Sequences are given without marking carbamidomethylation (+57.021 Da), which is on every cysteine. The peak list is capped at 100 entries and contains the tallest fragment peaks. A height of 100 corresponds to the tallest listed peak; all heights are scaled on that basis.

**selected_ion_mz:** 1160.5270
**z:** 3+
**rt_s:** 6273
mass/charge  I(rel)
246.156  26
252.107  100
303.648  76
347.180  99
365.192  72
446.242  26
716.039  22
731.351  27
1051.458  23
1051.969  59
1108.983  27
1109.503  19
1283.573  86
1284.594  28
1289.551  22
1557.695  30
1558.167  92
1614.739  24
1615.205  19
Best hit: HNLPQVNVMNDDGTMNELAGEFAGMDRFEAR via the M+1 peak (60%)
Measured neutral mass: 3478.559 Da (M+1 peak)
Peak labels: 246.156 (y2); 252.107 (b2); 347.180 (b3-H2O); 365.192 (b3); 1051.458 (y19^2+); 1051.969 (y19^2+ M+1); 1108.983 (y20^2+); 1557.695 (y28^2+)

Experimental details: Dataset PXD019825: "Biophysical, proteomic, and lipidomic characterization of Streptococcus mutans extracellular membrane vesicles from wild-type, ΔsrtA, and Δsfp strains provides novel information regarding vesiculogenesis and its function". Species of origin: Streptococcus mutans serotype C. The sample: material: cytoplasmic membrane; medium: Terleckyj defined medium; genotype: sfp deletion. The digesting enzyme was trypsin. Acquisition was done on Q Exactive HF.